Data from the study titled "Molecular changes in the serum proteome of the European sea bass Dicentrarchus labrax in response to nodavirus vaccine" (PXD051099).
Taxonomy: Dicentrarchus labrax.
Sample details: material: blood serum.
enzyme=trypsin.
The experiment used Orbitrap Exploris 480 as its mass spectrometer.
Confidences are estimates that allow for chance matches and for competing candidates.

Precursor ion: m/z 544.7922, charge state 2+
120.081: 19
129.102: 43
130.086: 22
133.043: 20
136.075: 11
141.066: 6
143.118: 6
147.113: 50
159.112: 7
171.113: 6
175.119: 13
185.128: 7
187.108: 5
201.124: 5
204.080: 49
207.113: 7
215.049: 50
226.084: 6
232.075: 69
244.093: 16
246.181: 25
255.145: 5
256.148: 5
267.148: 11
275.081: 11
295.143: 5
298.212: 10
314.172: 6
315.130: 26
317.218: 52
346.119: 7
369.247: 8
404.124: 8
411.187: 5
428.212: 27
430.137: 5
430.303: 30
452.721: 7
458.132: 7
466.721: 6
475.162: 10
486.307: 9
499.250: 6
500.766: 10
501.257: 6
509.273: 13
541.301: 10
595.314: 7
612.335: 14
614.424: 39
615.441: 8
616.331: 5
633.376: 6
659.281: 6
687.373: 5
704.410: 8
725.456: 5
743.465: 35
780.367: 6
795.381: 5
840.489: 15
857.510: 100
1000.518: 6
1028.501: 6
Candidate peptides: {"AC(+57.02)NEALIAVK": "99%"}
PTMs: carbamidomethylation on C2
Monoisotopic mass: 1087.5696 Da
Share of listed intensity explained: 73%
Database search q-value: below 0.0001
Protein match: Carboxypeptidase B2 (plasma) (cpb2, A0A8C4NRF0)
Location: 404-413
Measured neutral mass: 1087.570 Da
Order not shown by the fragments: A5-L6
Explained peaks:
120.081: 19 = ?
129.102: 43 = y1-H2O
130.086: 22 = y1-NH3
133.043: 20 = imm. C(cam)
136.075: 11 = ?
141.066: 6 = ?
143.118: 6 = AV-CO internal
147.113: 50 = y1
159.112: 7 = ?
171.113: 6 = AV internal
175.119: 13 = ?
185.128: 7 = AL internal
187.108: 5 = ?
201.124: 5 = ?
204.080: 49 = a2
207.113: 7 = ?
215.049: 50 = ?
226.084: 6 = NE-H2O internal
232.075: 69 = b2
244.093: 16 = NE internal
246.181: 25 = y2
255.145: 5 = ?
256.148: 5 = ?
267.148: 11 = ?
275.081: 11 = C(+57.02)N internal
295.143: 5 = ?
298.212: 10 = ALI internal
314.172: 6 = EAL internal
315.130: 26 = NEA internal
317.218: 52 = y3
346.119: 7 = b3
369.247: 8 = ALIA internal
404.124: 8 = C(+57.02)NE internal
411.187: 5 = ?
428.212: 27 = NEAL internal
430.137: 5 = ?
430.303: 30 = y4
452.721: 7 = ?
458.132: 7 = b4-NH3
466.721: 6 = ?
475.162: 10 = b4
486.307: 9 = ?
499.250: 6 = ?
500.766: 10 = y9-NH3++
501.257: 6 = ?
509.273: 13 = y9++
541.301: 10 = ?
595.314: 7 = ?
612.335: 14 = ?
614.424: 39 = y6
615.441: 8 = ?
616.331: 5 = ?
633.376: 6 = ?
659.281: 6 = b6
687.373: 5 = ?
704.410: 8 = ?
725.456: 5 = y7-H2O
743.465: 35 = y7
780.367: 6 = ?
795.381: 5 = ?
840.489: 15 = y8-NH3
857.510: 100 = y8
1000.518: 6 = y9-NH3
1028.501: 6 = ?